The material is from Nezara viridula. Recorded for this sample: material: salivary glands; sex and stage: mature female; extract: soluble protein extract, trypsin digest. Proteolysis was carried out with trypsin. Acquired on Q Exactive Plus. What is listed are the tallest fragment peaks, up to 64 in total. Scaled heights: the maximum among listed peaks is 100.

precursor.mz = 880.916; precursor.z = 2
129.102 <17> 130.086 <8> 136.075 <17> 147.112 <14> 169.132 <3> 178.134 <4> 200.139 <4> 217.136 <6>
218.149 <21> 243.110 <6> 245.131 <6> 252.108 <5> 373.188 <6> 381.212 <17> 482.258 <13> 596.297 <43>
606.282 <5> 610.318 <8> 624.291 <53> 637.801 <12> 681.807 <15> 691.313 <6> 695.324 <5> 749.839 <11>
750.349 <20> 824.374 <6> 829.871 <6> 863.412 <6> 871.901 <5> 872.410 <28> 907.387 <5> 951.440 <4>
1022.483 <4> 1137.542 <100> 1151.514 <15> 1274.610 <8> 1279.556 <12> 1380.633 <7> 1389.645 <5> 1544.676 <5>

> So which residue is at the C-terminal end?
K, lysine.

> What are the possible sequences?
LMQNHPETAEQTYAK
Match confidence: almost certain, 99%

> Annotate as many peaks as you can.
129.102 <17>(y1-H2O) 130.086 <8>(y1-NH3) 136.075 <17>(imm(Y)) 147.112 <14>(y1) 169.132 <3>(n/a) 178.134 <4>(n/a) 200.139 <4>(y2-H2O) 217.136 <6>(a2)
218.149 <21>(y2) 243.110 <6>(int. QN) 245.131 <6>(b2) 252.108 <5>(int. NH) 373.188 <6>(b3) 381.212 <17>(y3) 482.258 <13>(y4) 596.297 <43>(a5)
606.282 <5>(b5-H2O) 610.318 <8>(y5) 624.291 <53>(b5) 637.801 <12>(y11(2+)) 681.807 <15>(b12-H2O(2+)) 691.313 <6>(n/a) 695.324 <5>(n/a) 749.839 <11>(y13-H2O(2+))
750.349 <20>(y13-NH3(2+)) 824.374 <6>(y14(2+)) 829.871 <6>(n/a) 863.412 <6>(n/a) 871.901 <5>(parent-H2O(2+)) 872.410 <28>(parent-NH3(2+)) 907.387 <5>(n/a) 951.440 <4>(b8)
1022.483 <4>(b9) 1137.542 <100>(y10) 1151.514 <15>(b10) 1274.610 <8>(y11) 1279.556 <12>(b11) 1380.633 <7>(b12) 1389.645 <5>(n/a) 1544.676 <5>(n/a)